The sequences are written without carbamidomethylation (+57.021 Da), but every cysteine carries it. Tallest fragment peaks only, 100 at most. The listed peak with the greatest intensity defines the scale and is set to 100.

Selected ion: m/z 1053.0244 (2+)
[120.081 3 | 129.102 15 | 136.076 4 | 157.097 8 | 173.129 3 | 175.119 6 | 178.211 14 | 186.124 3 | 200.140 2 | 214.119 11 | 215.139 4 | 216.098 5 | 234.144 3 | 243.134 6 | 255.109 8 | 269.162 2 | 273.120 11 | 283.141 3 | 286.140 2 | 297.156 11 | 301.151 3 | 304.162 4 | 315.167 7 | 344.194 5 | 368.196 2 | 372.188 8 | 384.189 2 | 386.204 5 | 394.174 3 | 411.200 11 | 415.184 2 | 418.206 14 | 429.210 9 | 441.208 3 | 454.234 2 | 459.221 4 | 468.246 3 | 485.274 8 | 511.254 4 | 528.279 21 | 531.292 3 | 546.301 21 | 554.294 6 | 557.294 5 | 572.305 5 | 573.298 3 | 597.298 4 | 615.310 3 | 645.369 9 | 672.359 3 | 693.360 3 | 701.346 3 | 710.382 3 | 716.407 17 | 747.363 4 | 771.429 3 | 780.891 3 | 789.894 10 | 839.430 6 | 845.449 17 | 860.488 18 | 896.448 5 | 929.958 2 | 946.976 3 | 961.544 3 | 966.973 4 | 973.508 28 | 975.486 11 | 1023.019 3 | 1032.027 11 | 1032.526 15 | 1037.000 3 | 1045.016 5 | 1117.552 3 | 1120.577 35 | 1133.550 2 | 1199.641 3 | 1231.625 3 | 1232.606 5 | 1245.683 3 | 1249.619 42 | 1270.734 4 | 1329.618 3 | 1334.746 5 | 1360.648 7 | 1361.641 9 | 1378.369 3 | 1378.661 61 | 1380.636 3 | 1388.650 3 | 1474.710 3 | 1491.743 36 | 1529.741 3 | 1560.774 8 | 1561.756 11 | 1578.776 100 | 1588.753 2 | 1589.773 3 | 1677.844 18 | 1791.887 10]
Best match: [+42.0106]-IGTNVSLEEFQEAVKNER - very strong
Modifications: acetylation on the N-terminus; Mass error: -4.5 ppm; Matched intensity: 66%; Bond coverage: 17 of 17; Observed mass: 2104.034 Da
Explained peaks: 120.081 (imm(F)), 175.119 (y1), 186.124 (NV-28 internal), 214.119 (NV internal), 215.139 (LE-28 internal), 216.098 (TN internal), 243.134 (LE internal), 255.109 (GTN-18 internal), 273.120 (GTN internal), 283.141 (NVS-18 internal), 297.156 (TNV-18 internal), 301.151 (NVS internal), 304.162 (y2), 315.167 (TNV internal), 372.188 (KNE internal), 418.206 (y3), 546.301 (y4), 645.369 (y5), 716.407 (y6), 780.891 (y13-18^2), 789.894 (y13^2), 839.430 (y14^2), 845.449 (y7), 896.448 (y15^2), 946.976 (y16^2), 966.973 (y17-17^2), 973.508 (y8), 975.486 (y17^2), 1120.577 (y9), 1249.619 (y10), 1360.648 (y11-18), 1361.641 (y11-17), 1378.661 (y11), 1474.710 (y12-17), 1491.743 (y12), 1560.774 (y13-18), 1561.756 (y13-17), 1578.776 (y13), 1677.844 (y14), 1791.887 (y15)

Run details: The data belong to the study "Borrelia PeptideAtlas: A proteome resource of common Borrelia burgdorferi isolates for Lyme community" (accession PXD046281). The specimen is from Borreliella burgdorferi. Sample conditions: run type: fraction series; strain: B31-5A4; extract: total proteome, high pH reversed-phase fractionation; fraction: fraction 14.